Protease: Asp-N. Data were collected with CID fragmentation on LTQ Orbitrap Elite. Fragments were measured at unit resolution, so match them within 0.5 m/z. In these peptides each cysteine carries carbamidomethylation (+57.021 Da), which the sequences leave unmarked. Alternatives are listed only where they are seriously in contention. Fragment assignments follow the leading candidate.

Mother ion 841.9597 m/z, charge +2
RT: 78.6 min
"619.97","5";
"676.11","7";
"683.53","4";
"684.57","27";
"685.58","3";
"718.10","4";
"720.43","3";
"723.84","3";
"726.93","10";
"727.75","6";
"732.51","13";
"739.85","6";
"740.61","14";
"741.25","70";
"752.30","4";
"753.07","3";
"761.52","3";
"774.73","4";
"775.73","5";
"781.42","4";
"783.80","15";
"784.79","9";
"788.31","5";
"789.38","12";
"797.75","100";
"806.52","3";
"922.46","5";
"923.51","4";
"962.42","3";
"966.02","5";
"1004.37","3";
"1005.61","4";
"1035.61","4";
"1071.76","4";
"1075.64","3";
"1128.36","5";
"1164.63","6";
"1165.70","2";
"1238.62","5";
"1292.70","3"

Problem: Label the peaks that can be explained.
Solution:
922.46: y(8)
1035.61: y(9) +I
1164.63: y(10) +E
1292.70: y(11) +K
720.43: y(12) 2+ +F
761.52: b(6)
1075.64: b(9) +SRA
1238.62: b(10) +Y
684.57: b(11) 2+ +E
741.25: b(12) 2+ +I
797.75: b(13) 2+ +L
1165.70: y(10) isotope

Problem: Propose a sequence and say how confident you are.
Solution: DKFKEISRAYEILA 0.99

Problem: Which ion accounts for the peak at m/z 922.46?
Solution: mz=922.46; ion=y(8); description=the last 8 residues (SRAYEILA), charge 1+

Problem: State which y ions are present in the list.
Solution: y8, y9, y10, y11 and y12.